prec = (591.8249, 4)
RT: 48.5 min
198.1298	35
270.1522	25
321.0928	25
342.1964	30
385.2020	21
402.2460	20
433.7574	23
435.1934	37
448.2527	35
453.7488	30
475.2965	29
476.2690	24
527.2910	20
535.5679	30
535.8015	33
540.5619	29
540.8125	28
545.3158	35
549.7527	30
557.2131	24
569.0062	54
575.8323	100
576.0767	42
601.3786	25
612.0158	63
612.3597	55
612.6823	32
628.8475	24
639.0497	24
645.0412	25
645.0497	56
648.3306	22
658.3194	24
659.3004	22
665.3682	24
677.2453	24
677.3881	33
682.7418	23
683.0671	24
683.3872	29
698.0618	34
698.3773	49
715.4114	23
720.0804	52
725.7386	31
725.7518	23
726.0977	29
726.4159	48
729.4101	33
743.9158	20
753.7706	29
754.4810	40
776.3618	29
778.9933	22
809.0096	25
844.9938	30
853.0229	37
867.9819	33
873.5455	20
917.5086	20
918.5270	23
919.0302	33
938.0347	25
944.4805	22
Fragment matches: y5++ (270.15), y4 (402.25), y9-H2O++ (453.75), y16+++ (569.01), y17+++ (612.02), y18+++ (645.04), y19+++ (682.74), y20+++ (725.75), y17++ (917.51)
First choice: [Acetyl]-M[Oxidation]ELVEVLKRGVQQVTGHGGLR - uncertain
Precursor neutral mass: 2363.270 Da

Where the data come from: The sample analysed here came from Mus musculus. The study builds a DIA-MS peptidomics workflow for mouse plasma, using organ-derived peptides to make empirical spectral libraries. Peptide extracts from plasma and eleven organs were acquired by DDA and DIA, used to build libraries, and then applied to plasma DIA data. Conditions of this sample: material: pancreas; extract: endogenous peptide extract. Protease: none. The spectra were recorded on timsTOF HT.